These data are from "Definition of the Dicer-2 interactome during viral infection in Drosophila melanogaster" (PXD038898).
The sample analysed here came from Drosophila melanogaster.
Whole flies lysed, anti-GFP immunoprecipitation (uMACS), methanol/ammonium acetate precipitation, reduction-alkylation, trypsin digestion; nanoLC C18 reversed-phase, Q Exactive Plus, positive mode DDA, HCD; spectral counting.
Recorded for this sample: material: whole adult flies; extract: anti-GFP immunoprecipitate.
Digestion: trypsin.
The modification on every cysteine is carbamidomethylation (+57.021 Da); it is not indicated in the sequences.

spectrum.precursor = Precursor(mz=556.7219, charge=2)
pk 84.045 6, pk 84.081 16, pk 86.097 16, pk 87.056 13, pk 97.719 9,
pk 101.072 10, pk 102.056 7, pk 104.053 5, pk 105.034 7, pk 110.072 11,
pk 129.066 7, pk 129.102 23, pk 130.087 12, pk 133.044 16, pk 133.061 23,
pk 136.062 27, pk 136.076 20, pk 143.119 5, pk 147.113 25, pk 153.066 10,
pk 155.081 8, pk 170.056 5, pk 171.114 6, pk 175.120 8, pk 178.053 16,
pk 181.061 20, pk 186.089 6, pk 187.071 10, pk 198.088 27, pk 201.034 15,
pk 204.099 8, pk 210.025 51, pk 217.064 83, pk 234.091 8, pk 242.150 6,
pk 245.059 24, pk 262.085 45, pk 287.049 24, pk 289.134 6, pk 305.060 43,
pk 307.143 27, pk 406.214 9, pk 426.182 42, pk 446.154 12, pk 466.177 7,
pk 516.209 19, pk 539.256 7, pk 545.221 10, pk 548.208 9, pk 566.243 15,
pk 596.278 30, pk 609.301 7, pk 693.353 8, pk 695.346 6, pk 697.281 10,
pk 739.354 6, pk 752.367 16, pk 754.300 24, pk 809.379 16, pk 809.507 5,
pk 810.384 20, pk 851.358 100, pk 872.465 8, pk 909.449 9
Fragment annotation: 147.113 -> y1 +K; 307.143 -> y2 +C; 406.214 -> y3 +V; 566.243 -> y4 +C; 697.281 -> y5 +M; 754.300 -> y6 +G; 851.358 -> y7 +P; 426.182 -> y7(2+); 262.085 -> b2 +M(+15.99)N; 129.102 -> y1-H2O; 130.087 -> y1-NH3; 289.134 -> y2-H2O; 198.088 -> b2-CH4SO; 245.059 -> b2-NH3; 234.091 -> a2; 548.208 -> p-NH3(2+); 446.154 -> internal PGMC; 545.221 -> internal PGMCV; 84.081 -> immonium K-NH3; 87.056 -> immonium N; 104.053 -> immonium M; 133.044 -> immonium C(cam)
Assignment: M(+15.99)NPGMCVCK [0.99]
Mods: oxidation on M1 | Elemental formula: C42H73N13O14S4 | Matched intensity: 43% | Protein match: LD47970p (anon-WO0172774.58, Q9VTZ7) | Location: 427-435 | Observed mass: 1111.429 Da